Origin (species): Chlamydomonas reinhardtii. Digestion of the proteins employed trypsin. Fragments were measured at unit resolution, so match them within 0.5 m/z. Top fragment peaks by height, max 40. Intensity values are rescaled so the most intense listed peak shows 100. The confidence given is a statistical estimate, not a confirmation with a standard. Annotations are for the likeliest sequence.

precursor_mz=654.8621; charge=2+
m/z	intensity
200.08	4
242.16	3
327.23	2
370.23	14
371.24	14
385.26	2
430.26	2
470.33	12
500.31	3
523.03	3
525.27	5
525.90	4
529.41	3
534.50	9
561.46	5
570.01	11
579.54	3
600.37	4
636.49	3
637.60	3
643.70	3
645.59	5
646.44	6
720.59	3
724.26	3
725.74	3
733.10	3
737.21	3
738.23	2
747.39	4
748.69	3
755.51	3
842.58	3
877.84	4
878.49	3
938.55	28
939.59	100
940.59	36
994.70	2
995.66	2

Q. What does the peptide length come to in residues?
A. Length: 13 residues.

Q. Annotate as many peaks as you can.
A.
m/z 430.26: y4
m/z 755.51: y7
m/z 842.58: y8
m/z 939.59: y9
m/z 470.33: y9^2
m/z 534.50: y10^2
m/z 570.01: y11^2
m/z 242.16: b3
m/z 370.23: b4
m/z 940.59: y9 iso1

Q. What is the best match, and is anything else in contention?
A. AVAQPSPVEALAR
Probability: 0.99

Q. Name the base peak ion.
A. m/z 939.59 is assigned as y9, that is, the last 9 residues (PSPVEALAR), charge 1+.

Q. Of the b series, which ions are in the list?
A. b3 and b4.

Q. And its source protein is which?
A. Methionyl-tRNA formyltransferase, mitochondrial (CHLRE_12g560550v5, A0A2K3D5I7), residues 92 to 104.

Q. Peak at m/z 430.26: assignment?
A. m/z 430.26 is labelled y4, which refers to the last 4 residues (ALAR), charge 1+.